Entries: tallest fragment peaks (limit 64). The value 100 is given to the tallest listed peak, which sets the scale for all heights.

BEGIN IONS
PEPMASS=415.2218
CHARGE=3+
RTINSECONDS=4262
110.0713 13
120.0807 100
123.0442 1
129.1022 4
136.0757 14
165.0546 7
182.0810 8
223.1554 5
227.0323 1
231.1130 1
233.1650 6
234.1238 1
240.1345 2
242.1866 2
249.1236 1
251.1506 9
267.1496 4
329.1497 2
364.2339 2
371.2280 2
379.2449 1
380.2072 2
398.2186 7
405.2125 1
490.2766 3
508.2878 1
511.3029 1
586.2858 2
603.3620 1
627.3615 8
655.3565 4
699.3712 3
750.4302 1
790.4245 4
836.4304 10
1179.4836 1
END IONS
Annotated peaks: 182.08 is y1 +Y, 329.15 is y2 +F, 586.29 is y4 +KE, 699.37 is y5 +L, 836.43 is y6 +H, 267.15 is a2, 223.16 is internal-LH-CO, 242.19 is internal-LK, 251.15 is internal-LH, 364.23 is internal-LHL, 371.23 is internal-LKE, 379.24 is internal-HLK, 398.22 is internal-FLH, 405.21 is internal-KEF, 508.29 is internal-HLKE, 511.30 is internal-FLHL, 110.07 is immonium H, 120.08 is immonium F, 136.08 is immonium Y
ID: FFLHLKEFY
Probability: 99%
Modified residues: none | Molecular formula: C65H86N12O13 | Theoretical neutral mass: 1242.6437 Da | Bond coverage: 5 of 8 | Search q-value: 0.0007 | Protein: Gamma-parvin (PARVG, Q9HBI0) | Species: Homo sapiens | Precursor neutral mass: 1242.644 Da | Residues the ladder does not order: F1-L3, K6-E7

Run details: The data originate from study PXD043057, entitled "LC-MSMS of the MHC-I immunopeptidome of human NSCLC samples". Species sampled: Homo sapiens. Sample details: material: lung tumor tissue; clinical group: non-small cell lung carcinoma; extract: MHC class I immunoprecipitation (W6/32), eluted peptides. Which protease was used? None; the peptides were measured undigested. Recorded on orbitrap.